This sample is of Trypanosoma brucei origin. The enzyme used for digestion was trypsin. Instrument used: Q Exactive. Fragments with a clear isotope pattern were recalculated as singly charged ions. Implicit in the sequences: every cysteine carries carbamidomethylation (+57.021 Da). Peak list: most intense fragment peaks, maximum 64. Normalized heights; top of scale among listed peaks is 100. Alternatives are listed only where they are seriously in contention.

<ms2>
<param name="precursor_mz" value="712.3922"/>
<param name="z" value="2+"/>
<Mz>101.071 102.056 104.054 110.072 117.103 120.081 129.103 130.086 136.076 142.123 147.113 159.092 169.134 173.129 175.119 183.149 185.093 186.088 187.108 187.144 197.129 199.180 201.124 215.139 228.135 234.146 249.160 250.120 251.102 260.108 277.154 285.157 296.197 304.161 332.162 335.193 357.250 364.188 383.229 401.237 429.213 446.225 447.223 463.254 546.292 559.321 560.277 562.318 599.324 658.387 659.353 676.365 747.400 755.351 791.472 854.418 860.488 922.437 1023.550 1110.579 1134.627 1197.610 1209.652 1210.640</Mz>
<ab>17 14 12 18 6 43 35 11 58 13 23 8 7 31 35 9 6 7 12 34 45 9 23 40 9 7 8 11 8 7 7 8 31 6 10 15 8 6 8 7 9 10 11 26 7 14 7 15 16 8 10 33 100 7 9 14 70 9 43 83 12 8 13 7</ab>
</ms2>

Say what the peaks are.
immonium Q = 101.071, y1-H2O = 129.103, y1-NH3 = 130.086, immonium Y = 136.076, y1 = 147.113, int. TV-CO = 173.129, int. AN = 186.088, int. VS = 187.108, a2 = 187.144, b2-H2O = 197.129, int. TV = 201.124, b2 = 215.139, int. VQ = 228.135, y2 = 234.146, int. YI-CO = 249.160, int. SY = 251.102, int. YI = 277.154, int. ANV = 285.157, b3-H2O = 296.197, y3 = 335.193, int. SYI = 364.188, b4-H2O = 383.229, b4 = 401.237, y4-NH3 = 446.225, y4 = 463.254, b5-H2O = 546.292, y5 = 562.318, y6 = 676.365, y7 = 747.400, y8 = 860.488, y9 = 1023.550, y10 = 1110.579, y11 = 1209.652

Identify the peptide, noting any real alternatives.
* LTVSYIANVQTSK, 99%